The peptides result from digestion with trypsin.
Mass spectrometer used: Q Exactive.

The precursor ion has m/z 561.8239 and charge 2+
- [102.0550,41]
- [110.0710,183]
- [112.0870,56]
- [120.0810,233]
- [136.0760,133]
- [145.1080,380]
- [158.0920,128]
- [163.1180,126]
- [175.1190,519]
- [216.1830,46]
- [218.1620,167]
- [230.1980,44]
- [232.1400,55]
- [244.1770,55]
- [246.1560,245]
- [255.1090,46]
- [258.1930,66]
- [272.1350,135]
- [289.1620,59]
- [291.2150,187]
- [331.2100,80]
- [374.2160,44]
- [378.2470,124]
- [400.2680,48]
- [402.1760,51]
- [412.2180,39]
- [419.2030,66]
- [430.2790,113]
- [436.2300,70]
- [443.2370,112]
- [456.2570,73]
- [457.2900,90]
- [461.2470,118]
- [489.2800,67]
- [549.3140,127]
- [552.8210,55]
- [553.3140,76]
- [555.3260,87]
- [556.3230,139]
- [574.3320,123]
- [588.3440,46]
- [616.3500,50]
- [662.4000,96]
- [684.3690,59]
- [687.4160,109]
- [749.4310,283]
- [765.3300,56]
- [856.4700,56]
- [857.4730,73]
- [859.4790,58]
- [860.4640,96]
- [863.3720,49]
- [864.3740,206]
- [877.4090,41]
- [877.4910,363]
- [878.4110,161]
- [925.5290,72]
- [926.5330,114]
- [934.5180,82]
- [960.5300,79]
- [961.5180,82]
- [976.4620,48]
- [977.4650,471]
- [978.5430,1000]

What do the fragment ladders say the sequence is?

The precursor at m/z 561.8239, charge 2+, has a neutral mass of 1121.633 Da.

y ions: C-terminus first, starting mass water plus a proton (19.018):
y1 175.1190: +156.1012 = R
y2 289.1620: +114.0430 = N
y3 436.2300: +147.0680 = F
y4 549.3140: +113.0840 = L/I
y5 662.4000: +113.0860 = L/I
y6 749.4310: +87.0310 = S
y7 877.4910: +128.0600 = Q
Taking the last y ion from MH+ leaves 245.15 = T with the terminal +144.10

The b series goes from the N-terminus, and its starting value is a proton (1.007):
b1 246.1560: +245.1487 = T with the terminal +144.10
b2 374.2160: +128.0600 = Q
b3 461.2470: +87.0310 = S
b4 574.3320: +113.0850 = L/I
b5 687.4160: +113.0840 = L/I
Mass difference, last b ion to MH+ minus H2O: 417.21 = a gap (residues unknown)

Match: (+144.10)-TQSILFNR, calculated mass 1121.631 Da. The steps do not tell L from I, so the letters chosen there are not shown by the ladders.

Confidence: 0.99
Fragment ions: [(112.09, "Imm-R-17"), (120.08, "Imm-F"), (145.11, "intact tag"), (158.09, "y1-17"), (175.12, "y1"), (218.16, "a1"), (246.16, "b1"), (272.14, "y2-17"), (289.16, "y2"), (374.22, "b2"), (419.20, "y3-17"), (436.23, "y3"), (443.24, "b3-18"), (461.25, "b3"), (549.31, "y4"), (552.82, "p-18^2+"), (553.31, "p-17^2+"), (556.32, "b4-18"), (574.33, "b4"), (662.40, "y5"), (687.42, "b5"), (749.43, "y6"), (859.48, "y7-18"), (860.46, "y7-17"), (877.49, "y7")]